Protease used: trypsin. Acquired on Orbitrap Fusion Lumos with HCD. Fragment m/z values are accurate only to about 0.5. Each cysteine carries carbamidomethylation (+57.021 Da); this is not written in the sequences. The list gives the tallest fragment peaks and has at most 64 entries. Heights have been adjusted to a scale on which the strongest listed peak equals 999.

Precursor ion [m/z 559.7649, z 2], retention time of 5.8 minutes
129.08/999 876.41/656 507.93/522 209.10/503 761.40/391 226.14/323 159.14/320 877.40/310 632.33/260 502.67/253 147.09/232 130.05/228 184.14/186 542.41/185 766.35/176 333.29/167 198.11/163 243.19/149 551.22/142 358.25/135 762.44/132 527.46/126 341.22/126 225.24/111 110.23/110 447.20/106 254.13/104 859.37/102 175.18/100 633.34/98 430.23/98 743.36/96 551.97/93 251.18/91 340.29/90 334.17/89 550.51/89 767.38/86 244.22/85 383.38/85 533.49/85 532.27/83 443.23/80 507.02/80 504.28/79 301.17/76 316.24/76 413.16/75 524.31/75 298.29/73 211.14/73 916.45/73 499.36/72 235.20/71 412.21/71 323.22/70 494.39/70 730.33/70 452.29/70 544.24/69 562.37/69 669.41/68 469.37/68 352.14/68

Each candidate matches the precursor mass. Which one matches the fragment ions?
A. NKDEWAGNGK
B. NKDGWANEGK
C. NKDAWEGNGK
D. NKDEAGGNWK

The answer is NKDEAGGNWK, option D. Counting the matched b and y ions gives 8 for A, 9 for B, 7 for C and 11 for D.

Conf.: 99%
Peak assignments: y1+ +K (147.09); y2+ +W (333.29); y3+ +N (447.20); y4+ +G (504.28); y6+ +AG (632.33); y7+ +E (761.40); y8+ +D (876.41); b2+ +NK (243.19); b3+ +D (358.25); y1-H2O+ (129.08); y2-NH3+ (316.24); y3-NH3+ (430.23); y5-NH3+ (544.24); y7-H2O+ (743.36); y8-NH3+ (859.37); b2-H2O+ (225.24); b2-NH3+ (226.14); b3-H2O+ (340.29); b3-NH3+ (341.22); b4-H2O+ (469.37); W immonium (159.14); y6+ iso1 (633.34); y7+ iso1 (762.44); y8+ iso1 (877.40)